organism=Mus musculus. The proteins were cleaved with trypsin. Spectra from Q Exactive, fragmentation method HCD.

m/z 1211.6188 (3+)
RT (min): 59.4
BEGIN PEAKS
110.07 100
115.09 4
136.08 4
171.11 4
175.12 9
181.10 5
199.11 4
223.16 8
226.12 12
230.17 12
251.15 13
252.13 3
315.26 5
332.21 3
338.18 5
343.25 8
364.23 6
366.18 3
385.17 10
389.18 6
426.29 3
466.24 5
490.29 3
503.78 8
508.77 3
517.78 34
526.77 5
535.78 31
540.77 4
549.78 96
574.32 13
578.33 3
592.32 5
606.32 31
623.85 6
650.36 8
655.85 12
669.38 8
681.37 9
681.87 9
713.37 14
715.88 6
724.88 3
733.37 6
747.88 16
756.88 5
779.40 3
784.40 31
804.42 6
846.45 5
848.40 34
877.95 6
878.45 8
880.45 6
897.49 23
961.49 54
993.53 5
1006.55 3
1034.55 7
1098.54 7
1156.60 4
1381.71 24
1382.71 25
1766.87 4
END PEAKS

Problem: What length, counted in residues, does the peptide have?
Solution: 29 residues long.

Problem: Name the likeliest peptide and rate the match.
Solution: {"(+229.16)-LM(+15.99)QDDLHIVDSLELPTADPQYLTELAQYR": 0.99}

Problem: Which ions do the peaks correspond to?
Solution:
110.07: immonium H
549.78: b7 2+
961.49: b6
848.40: b5
784.40: b5-CH4SO
606.32: b8 2+
1382.71: y11 iso1
1381.71: y11
897.49: b6-CH4SO
747.88: b11-H2O 2+
713.37: b10 2+
251.15: internal-LH
226.12: internal-PQ
655.85: b9 2+
230.17: tag ion
385.17: internal-PTAD
175.12: y1
343.25: b1
669.38: b4-CH4SO
223.16: internal-LH-CO
878.45: b13 2+ iso1
650.36: y5
1098.54: b7
1034.55: b7-CH4SO
877.95: b13 2+
880.45: y7
733.37: b4
389.18: internal-PQY
804.42: b12-H2O 2+
364.23: internal-LHI
338.18: y2
466.24: y3
756.88: b11 2+
993.53: y8
181.10: internal-PT-H2O
315.26: a1
199.11: internal-PT
1156.60: y9
171.11: internal-PT-CO
540.77: b7-H2O 2+
136.08: immonium Y
779.40: y6
490.29: b2
426.29: b2-CH4SO
366.18: internal-DLH

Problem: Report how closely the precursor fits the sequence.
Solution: From the calculated m/z, 1211.6167, an error of +1.7 ppm follows.

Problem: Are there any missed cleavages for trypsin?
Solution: None.

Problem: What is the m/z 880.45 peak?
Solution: m/z 880.45, ion y7, the last 7 residues (TELAQYR), charge 1+.